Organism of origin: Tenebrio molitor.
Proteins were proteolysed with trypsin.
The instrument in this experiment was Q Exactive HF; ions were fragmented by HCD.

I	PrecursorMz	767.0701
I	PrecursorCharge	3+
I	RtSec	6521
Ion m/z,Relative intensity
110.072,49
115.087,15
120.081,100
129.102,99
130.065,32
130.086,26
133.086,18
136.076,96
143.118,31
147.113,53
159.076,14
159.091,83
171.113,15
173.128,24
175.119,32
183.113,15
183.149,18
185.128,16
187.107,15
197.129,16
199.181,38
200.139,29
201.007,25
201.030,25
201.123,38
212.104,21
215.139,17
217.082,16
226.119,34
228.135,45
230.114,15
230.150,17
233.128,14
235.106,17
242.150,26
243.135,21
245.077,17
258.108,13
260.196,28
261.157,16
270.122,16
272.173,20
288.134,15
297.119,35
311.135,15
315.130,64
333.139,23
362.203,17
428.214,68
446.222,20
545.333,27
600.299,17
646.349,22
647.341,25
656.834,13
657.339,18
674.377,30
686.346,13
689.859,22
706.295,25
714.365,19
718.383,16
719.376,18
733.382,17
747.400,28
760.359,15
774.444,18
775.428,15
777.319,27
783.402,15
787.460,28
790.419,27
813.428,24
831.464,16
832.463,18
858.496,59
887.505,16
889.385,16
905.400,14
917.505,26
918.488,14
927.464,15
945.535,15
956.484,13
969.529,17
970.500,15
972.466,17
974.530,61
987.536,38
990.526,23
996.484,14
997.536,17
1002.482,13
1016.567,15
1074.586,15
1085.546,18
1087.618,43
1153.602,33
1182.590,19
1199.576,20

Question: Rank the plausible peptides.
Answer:
- AGIATHYVNSANLEALEGDLLK, high

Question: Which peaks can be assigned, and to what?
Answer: y1-H2O+ 129.102; immonium Y 136.076; ANLE internal 428.214; y8+ 858.496; y1+ 147.113; immonium H 110.072; y9+ 987.536; y6+ 674.377; y2+ 260.196; y7+ 787.460; y5+ 545.333; y1-NH3+ 130.086; b3+ 242.150; b8+ 813.428; b12+ 1199.576; b7+ 714.365; b11+ 1085.546; y6-NH3+ 657.339; y9-H2O+ 969.529; b12++ 600.299; b9+ 927.464; y9-NH3+ 970.500; b10-H2O+ 996.484; b13++ 656.834

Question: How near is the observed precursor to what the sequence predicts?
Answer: Expected m/z 767.0691; deviation +1.3 ppm.